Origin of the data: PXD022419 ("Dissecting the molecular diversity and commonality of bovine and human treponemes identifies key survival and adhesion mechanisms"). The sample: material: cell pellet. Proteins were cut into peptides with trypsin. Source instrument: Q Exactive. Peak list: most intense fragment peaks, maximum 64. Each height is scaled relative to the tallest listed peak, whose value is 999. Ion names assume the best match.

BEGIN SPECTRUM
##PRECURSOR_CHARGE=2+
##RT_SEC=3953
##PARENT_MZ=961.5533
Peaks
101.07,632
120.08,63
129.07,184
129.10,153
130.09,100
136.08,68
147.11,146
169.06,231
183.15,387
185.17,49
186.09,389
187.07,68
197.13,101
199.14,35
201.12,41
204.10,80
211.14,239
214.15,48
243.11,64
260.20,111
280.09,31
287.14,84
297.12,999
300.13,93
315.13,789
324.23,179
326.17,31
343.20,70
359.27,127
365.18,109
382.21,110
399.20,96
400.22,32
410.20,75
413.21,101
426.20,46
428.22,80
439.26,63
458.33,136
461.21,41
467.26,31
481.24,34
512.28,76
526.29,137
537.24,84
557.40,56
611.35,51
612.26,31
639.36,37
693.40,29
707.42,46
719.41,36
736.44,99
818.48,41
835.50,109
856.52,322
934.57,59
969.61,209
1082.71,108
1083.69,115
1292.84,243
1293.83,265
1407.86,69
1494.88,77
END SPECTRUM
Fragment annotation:
* 129.10 = y1-H2O
* 130.09 = y1-NH3
* 147.11 = y1
* 169.06 = b2-H2O
* 183.15 = PI-CO internal
* 186.09 = GQ internal
* 187.07 = b2
* 199.14 = VV internal
* 201.12 = IS internal
* 211.14 = PI internal
* 243.11 = NQ internal
* 260.20 = y2
* 287.14 = a3
* 297.12 = b3-H2O
* 300.13 = GNQ internal
* 315.13 = b3
* 324.23 = PIL internal
* 326.17 = DPI internal
* 359.27 = y3
* 399.20 = GNQV internal
* 400.22 = a4
* 410.20 = b4-H2O
* 428.22 = b4
* 439.26 = DPIL internal
* 458.33 = y4
* 557.40 = y5
* 612.26 = b6-H2O
* 856.52 = y8
* 969.61 = y9
* 1292.84 = y12
* 1407.86 = y13
* 1494.88 = y14
What it could be: {"EGQISDPILLGNQVVVLK": "99%"}
Mods: none; Molecular formula: C86H148N22O27; Error: +1.9 ppm; Matched intensity: 65%; Bonds covered: 12 of 17; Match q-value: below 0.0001; Measured neutral mass: 1921.092 Da; Order taken from the database: E1-G2, P7-L9, G11-Q13